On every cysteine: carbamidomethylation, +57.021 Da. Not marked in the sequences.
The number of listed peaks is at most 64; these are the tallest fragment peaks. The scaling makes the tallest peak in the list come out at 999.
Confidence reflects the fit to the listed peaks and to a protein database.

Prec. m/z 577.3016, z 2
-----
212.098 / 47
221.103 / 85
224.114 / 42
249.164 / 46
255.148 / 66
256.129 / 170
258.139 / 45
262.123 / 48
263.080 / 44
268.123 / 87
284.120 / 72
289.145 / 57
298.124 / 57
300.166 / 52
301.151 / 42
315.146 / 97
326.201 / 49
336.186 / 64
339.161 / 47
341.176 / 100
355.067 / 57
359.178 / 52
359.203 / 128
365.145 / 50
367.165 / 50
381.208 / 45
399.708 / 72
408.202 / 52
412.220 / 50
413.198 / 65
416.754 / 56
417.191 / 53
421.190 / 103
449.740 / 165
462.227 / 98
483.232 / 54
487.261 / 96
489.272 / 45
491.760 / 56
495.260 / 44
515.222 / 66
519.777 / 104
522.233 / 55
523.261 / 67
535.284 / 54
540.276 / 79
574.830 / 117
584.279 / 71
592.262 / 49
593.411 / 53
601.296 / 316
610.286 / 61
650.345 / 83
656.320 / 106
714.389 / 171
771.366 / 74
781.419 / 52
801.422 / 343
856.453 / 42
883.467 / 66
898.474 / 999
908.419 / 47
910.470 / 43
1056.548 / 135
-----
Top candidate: PGTPSLNQSPR
Certainty: 0.99
Alternative assignments: none in contention
Mods: none | Chemical formula: C48H80N16O17 | Error: -0.1 ppm | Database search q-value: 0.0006 | Order taken from the database: G2-T3, L6-N7, S9-R11
Peaks accounted for:
255.15 → y2-NH3+
256.13 → b3+
359.20 → y3+
412.22 → internal PSLN
449.74 → y8++
487.26 → y4+
535.28 → b6-H2O+
540.28 → internal PSLNQ
584.28 → y5-NH3+
714.39 → y6+
801.42 → y7+
898.47 → y8+
1056.55 → y10+

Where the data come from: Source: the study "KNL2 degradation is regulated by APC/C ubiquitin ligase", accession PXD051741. organism=Arabidopsis thaliana. For digestion, trypsin was used. Mass spectrometer: maXis.